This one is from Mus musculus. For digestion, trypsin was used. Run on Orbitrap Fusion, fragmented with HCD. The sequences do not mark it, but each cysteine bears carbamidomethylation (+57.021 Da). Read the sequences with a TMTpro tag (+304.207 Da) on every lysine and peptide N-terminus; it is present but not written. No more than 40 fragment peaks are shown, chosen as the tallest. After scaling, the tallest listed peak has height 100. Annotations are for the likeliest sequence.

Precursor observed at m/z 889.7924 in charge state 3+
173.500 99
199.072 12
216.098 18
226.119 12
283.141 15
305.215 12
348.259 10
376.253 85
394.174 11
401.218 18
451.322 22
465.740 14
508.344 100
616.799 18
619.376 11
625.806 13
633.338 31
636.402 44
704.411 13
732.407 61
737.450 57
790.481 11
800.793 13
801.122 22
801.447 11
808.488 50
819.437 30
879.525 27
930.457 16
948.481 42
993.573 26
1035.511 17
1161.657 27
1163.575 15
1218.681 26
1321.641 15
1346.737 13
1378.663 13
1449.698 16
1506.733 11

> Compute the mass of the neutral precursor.
With 1.00728 as the proton mass, (m/z − 1.00728) × 3 = 2666.355 Da.

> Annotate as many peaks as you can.
508.344: y2
376.253: b1
732.407: b4
737.450: y4
808.488: y5
636.402: y3
948.481: b6
633.338: b3
819.437: b5
1161.657: y9
879.525: y6
1218.681: y10
993.573: y7
451.322: y1
216.098: int(SQ)
1035.511: b7
1449.698: b12
1321.641: b10
1163.575: b8
283.141: int(PAN)
1346.737: y12
1378.663: b11
704.411: a4
226.119: int(AGP)
305.215: cleaved tag
619.376: y3-NH3
790.481: y5-H2O
1506.733: b13
348.259: a1

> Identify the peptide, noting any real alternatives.
APCVSESQSAGAGPANAATQGK 99%

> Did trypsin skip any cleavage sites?
No missed cleavages.